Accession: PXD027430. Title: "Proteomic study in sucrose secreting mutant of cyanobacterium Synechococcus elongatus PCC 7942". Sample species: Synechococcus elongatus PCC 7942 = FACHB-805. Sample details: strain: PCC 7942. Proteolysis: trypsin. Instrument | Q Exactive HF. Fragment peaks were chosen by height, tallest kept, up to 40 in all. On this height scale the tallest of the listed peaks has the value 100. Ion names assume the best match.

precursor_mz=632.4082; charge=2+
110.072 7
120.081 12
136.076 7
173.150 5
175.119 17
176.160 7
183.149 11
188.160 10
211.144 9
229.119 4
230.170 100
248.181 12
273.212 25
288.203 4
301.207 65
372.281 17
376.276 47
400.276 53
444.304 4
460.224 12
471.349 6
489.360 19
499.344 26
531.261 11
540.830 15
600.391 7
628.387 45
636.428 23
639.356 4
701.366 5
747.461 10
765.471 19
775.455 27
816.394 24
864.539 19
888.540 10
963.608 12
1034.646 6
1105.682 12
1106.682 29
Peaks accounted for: 376.276 (y1), 489.360 (y2), 636.428 (y3), 765.471 (y4), 864.539 (y5), 963.608 (y6), 301.207 (b1), 400.276 (b2), 499.344 (b3), 628.387 (b4), 775.455 (b5), 888.540 (b6), 747.461 (y4-H2O), 273.212 (a1), 372.281 (a2), 471.349 (a3), 600.391 (a4), 229.119 (internal VE), 120.081 (imm(F)), 230.170 (whole tag)
Sequence: [TMT6plex]-AVVEFIK[TMT6plex]
ID confidence: 0.99
Competing matches: none found
PTMs: a TMT 6/10/11-plex tag on the N-terminus and a TMT 6/10/11-plex tag on K7
Formula: C55[13C]8H104N10[15N]2O14
Error: +1.1 ppm
Intensity explained: 72%
Cleavages seen: 6 of 6
Observed mass: 1262.802 Da
Residues the ladder does not order: none
Likely interfering peptide: [TMT6plex]-DDALGDPLLTPDRLR, 3+, precursor 632.69. Ions: 175.119 (y1), 288.203 (y2), 444.304 (y3), 460.224 (b2), 531.261 (b3), 701.366 (b5), 816.394 (b6)